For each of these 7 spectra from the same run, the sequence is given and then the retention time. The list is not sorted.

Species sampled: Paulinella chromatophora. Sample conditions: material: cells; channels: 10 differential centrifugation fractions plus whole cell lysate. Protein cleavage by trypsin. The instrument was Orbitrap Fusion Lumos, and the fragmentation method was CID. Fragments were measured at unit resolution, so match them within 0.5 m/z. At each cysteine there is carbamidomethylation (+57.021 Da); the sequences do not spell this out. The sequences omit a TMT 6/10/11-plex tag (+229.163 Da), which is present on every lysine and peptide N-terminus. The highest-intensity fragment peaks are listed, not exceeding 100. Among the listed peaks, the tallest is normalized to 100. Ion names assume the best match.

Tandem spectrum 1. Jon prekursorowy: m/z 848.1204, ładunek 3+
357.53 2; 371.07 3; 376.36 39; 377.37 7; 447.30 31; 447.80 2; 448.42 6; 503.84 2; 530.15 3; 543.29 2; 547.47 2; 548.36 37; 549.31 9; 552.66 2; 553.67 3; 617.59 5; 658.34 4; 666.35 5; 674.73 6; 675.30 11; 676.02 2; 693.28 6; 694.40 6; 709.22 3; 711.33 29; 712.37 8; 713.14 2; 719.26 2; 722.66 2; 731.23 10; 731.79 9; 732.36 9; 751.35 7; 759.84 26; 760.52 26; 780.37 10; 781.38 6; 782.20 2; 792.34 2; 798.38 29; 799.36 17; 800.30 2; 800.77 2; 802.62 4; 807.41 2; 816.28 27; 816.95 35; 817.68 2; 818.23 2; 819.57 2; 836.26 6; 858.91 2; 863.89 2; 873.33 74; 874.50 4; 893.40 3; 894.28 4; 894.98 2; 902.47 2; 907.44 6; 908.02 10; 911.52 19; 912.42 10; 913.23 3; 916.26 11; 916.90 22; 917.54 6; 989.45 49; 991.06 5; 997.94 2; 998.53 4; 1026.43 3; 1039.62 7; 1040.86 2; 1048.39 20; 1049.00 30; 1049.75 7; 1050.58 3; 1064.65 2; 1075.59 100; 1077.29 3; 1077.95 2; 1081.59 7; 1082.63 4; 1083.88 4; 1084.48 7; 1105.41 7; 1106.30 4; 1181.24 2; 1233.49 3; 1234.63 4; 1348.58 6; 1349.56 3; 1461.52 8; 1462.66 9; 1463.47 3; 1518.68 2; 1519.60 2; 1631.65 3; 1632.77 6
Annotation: [(376.36, "y1"), (447.30, "y2"), (548.36, "y3"), (711.33, "y4"), (798.38, "y5"), (911.52, "y6"), (1081.59, "y8"), (543.29, "b3"), (658.34, "b4"), (1105.41, "b8"), (1233.49, "b9"), (1348.58, "b10"), (675.30, "b10(2+)"), (731.23, "b11(2+)"), (1518.68, "b12"), (759.84, "b12(2+)"), (1631.65, "b13"), (816.28, "b13(2+)"), (873.33, "b14(2+)"), (916.90, "b15(2+)"), (1049.00, "b17(2+)"), (694.40, "y4-17"), (780.37, "y5-18"), (863.89, "b14-18(2+)"), (907.44, "b15-18(2+)"), (989.45, "b16-18(2+)"), (377.37, "y1+i"), (549.31, "y3+i"), (712.37, "y4+i"), (799.36, "y5+i"), (912.42, "y6+i"), (1082.63, "y8+i"), (1106.30, "b8+i"), (1349.56, "b10+i"), (1519.60, "b12+i")]
Candidates:
#1 EALDNEGFQDIGIISYTAK [high]
tR = 110.6 min

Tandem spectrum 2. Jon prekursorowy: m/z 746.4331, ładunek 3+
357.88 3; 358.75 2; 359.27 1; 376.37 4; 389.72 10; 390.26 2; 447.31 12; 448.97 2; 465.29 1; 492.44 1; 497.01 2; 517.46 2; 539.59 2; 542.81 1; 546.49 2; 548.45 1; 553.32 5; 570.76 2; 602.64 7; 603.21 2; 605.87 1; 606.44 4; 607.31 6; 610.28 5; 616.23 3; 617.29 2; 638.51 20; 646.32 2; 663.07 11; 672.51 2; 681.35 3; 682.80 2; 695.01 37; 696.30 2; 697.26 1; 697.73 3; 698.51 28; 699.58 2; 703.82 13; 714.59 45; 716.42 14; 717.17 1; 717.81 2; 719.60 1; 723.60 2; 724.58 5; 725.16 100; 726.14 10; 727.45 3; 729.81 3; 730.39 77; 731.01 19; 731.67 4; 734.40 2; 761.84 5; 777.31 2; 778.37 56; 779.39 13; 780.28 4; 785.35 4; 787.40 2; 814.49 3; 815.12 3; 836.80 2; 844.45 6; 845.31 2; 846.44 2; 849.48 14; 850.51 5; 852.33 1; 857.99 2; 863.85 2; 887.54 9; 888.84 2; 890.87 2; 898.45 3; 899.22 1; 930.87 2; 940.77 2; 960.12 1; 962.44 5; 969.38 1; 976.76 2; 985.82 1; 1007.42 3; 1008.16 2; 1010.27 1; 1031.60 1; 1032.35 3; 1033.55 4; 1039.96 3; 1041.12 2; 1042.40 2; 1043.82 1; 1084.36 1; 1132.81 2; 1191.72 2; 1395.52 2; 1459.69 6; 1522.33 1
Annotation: [(376.37, "y1"), (610.28, "y3"), (681.35, "y4"), (778.37, "y5"), (389.72, "y5(2+)"), (849.48, "y6"), (962.44, "y7"), (1033.55, "y8"), (553.32, "b5(2+)"), (638.51, "b7(2+)"), (695.01, "b8(2+)"), (1459.69, "b9"), (730.39, "b9(2+)"), (814.49, "b11(2+)"), (779.39, "y5+i"), (850.51, "y6+i")]
Candidates:
#1 M[Oxidation]EKEIVALAPASM[Oxidation]K [high]
tR = 65.7 min

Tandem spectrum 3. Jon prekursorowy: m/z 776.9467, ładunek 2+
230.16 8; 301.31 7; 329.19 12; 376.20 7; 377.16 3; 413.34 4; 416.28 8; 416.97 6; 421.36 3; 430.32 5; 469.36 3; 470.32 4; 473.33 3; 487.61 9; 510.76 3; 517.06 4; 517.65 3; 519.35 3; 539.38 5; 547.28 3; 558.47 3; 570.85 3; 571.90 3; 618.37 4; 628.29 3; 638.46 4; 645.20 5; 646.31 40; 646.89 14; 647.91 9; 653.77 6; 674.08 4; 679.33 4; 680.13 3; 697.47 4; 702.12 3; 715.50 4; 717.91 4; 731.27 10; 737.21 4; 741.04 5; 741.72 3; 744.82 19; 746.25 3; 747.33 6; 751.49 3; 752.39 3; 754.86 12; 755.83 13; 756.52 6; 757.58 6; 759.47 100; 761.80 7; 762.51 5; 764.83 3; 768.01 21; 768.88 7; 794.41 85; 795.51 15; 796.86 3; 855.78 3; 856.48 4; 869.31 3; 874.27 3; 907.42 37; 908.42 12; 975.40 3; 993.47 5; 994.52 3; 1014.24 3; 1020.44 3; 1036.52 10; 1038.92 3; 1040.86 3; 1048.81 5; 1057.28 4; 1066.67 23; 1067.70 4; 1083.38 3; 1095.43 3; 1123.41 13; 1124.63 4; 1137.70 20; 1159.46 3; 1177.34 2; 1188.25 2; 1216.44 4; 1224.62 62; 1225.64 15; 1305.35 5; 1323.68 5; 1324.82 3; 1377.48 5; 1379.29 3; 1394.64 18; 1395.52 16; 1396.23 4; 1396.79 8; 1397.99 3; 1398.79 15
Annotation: [(430.32, "y4"), (697.47, "y7"), (794.41, "y8"), (907.42, "y9"), (1036.52, "y10"), (1137.70, "y11"), (1224.62, "y12"), (329.19, "b1"), (416.28, "b2"), (646.31, "b4"), (759.47, "b5"), (856.48, "b6"), (1066.67, "b8"), (1123.41, "b9"), (679.33, "y7-18"), (628.29, "b4-18"), (618.37, "a4"), (731.27, "a5"), (768.01, "precursor-18(2+)"), (795.51, "y8+i"), (908.42, "y9+i"), (1067.70, "b8+i"), (1225.64, "y12+i")]
Candidates:
#1 VSTELPPIGPGTR [high]
tR = 75.9 min

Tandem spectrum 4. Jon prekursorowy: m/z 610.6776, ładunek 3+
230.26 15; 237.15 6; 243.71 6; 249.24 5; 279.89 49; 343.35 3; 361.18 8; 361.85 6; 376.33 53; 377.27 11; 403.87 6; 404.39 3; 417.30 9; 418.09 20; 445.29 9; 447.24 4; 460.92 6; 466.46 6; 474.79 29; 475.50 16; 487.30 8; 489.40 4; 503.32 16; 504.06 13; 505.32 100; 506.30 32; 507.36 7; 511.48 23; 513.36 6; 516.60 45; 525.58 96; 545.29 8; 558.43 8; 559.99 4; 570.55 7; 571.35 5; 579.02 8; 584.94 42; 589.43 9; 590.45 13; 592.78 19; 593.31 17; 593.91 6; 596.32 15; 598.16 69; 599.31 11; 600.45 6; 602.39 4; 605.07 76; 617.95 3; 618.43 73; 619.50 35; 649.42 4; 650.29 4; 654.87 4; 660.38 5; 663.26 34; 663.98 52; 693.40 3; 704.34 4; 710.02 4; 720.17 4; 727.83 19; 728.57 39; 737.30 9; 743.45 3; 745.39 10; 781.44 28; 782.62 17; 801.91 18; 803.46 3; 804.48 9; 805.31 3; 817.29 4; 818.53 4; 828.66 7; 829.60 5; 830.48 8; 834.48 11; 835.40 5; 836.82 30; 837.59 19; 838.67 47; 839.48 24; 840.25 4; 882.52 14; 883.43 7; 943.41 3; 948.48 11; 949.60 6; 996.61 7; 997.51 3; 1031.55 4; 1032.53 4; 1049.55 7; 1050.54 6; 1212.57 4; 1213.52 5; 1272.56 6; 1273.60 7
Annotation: [(376.33, "y1"), (505.32, "y2"), (618.43, "y3"), (781.44, "y4"), (882.52, "y5"), (996.61, "y6"), (558.43, "b3"), (279.89, "b3(2+)"), (361.18, "b4(2+)"), (834.48, "b5"), (418.09, "b5(2+)"), (948.48, "b6"), (474.79, "b6(2+)"), (1049.55, "b7"), (525.58, "b7(2+)"), (1212.57, "b8"), (663.26, "b9(2+)"), (727.83, "b10(2+)"), (487.30, "y2-18"), (704.34, "b4-17"), (605.07, "precursor-18(3+)"), (377.27, "y1+i"), (506.30, "y2+i"), (619.50, "y3+i"), (782.62, "y4+i"), (835.40, "b5+i"), (883.43, "y5+i"), (949.60, "b6+i"), (997.51, "y6+i")]
Candidates:
#1 RGDYINTYLEK [high]
tR = 59.5 min

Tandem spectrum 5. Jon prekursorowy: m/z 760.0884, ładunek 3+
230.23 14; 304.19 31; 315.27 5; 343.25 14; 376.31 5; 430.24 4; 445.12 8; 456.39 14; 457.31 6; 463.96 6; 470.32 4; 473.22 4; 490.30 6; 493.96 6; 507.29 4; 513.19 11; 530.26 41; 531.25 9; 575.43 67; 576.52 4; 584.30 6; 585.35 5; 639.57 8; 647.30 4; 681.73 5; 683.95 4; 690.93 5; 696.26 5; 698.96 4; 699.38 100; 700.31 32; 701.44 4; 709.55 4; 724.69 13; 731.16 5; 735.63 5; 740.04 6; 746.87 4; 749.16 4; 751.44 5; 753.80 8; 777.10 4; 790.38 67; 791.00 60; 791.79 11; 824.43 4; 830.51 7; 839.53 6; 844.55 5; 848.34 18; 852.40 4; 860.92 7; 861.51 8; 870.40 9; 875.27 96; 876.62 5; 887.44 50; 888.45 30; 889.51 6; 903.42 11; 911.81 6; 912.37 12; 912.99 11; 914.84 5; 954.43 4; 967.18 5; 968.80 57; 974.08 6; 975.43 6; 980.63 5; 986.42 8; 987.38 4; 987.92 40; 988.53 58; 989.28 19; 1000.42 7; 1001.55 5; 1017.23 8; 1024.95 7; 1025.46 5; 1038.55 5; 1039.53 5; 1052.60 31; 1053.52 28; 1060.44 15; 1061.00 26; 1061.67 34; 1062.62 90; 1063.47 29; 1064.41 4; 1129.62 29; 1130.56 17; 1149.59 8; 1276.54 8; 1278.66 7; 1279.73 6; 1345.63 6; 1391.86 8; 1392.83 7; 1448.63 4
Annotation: [(304.19, "y2"), (530.26, "y4"), (1149.59, "y7"), (575.43, "y7(2+)"), (1278.66, "y8"), (724.69, "y10(2+)"), (790.38, "y11(2+)"), (848.34, "y12(2+)"), (912.37, "y13(2+)"), (968.80, "y14(2+)"), (343.25, "b1"), (456.39, "b2"), (584.30, "b3"), (699.38, "b4"), (830.51, "b5"), (1129.62, "b8"), (875.27, "b11(2+)"), (988.53, "b13(2+)"), (1052.60, "b14(2+)"), (513.19, "y4-17"), (315.27, "a1"), (870.40, "b6-17 or y5-17"), (887.44, "b6 or y5"), (903.42, "y13-17(2+) or y13-18(2+)"), (457.31, "b2+i"), (531.25, "y4+i"), (700.31, "b4+i"), (1130.56, "b8+i"), (1279.73, "y8+i")]
Candidates:
#1 ILQDMGIEYVKPEER [high]
tR = 96.2 min

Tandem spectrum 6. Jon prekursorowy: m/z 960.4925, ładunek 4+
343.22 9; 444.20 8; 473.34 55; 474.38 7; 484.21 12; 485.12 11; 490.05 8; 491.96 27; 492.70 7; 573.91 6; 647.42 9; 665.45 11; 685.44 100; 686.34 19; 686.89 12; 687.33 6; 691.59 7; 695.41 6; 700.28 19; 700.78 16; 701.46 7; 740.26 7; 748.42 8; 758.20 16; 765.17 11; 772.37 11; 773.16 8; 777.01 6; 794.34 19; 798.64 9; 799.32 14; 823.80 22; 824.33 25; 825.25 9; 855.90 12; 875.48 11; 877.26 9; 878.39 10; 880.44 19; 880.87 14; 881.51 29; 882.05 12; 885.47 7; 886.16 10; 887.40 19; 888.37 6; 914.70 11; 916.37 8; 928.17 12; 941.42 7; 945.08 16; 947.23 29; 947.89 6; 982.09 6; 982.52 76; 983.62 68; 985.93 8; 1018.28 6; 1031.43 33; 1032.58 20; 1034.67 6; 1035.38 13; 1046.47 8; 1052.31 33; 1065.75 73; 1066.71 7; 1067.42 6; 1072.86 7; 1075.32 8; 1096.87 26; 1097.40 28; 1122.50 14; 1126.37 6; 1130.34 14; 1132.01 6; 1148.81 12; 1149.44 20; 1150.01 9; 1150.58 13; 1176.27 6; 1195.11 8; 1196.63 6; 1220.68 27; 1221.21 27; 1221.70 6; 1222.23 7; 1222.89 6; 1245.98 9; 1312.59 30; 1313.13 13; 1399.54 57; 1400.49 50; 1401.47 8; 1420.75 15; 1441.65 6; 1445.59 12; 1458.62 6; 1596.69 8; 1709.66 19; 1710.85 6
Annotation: [(473.34, "y2"), (685.44, "y4"), (343.22, "y4(2+)"), (772.37, "y5"), (885.47, "y6"), (982.52, "y7"), (491.96, "y7(2+)"), (880.44, "y14(2+)"), (1065.75, "y18(2+)"), (1122.50, "y19(2+)"), (1220.68, "y21(2+)"), (444.20, "b2"), (887.40, "b6"), (1149.44, "b8"), (1312.59, "b9"), (1399.54, "b10"), (1709.66, "b13"), (947.89, "b15(2+)"), (1096.87, "b18(2+)"), (1195.11, "b20(2+)"), (740.26, "b5-18"), (982.09, "b16-18(2+)"), (1031.43, "b17-18(2+)"), (474.38, "y2+i"), (686.34, "y4+i"), (888.37, "b6+i"), (1400.49, "b10+i"), (1710.85, "b13+i")]
Candidates:
#1 DVGQEEFDYSPVNPSSVIPVGFTYPLSPDPK [high]
tR = 129.5 min

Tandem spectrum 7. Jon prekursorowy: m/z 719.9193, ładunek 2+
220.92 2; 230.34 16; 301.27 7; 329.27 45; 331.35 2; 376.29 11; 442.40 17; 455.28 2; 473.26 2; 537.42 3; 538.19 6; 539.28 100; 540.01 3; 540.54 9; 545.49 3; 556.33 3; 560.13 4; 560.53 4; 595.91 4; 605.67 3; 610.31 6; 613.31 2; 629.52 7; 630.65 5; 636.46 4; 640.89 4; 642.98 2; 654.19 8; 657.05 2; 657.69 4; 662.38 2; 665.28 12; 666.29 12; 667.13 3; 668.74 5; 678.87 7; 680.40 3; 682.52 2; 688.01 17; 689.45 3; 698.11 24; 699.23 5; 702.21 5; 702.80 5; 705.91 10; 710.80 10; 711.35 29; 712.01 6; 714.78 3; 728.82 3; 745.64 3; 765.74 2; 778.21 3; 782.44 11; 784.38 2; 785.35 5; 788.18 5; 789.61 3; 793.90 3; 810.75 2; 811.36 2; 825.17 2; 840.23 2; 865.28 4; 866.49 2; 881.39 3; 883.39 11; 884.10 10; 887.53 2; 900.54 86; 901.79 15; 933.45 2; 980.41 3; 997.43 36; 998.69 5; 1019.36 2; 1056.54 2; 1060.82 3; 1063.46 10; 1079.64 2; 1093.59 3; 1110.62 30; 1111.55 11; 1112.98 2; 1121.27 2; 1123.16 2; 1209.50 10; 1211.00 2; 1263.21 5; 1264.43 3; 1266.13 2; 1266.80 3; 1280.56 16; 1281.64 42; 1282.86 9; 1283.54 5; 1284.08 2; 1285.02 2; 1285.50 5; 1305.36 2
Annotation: [(376.29, "y1"), (539.28, "y2"), (654.19, "y3"), (782.44, "y4"), (883.39, "y5"), (997.43, "y6"), (1110.62, "y7"), (329.27, "b1"), (900.54, "b6"), (1063.46, "b7"), (636.46, "y3-18"), (1093.59, "y7-17"), (301.27, "a1"), (442.40, "b2 or y5(2+)"), (710.80, "precursor-18(2+)"), (1111.55, "y7+i")]
Candidates:
#1 VINTQDYK [high]
tR = 51.3 min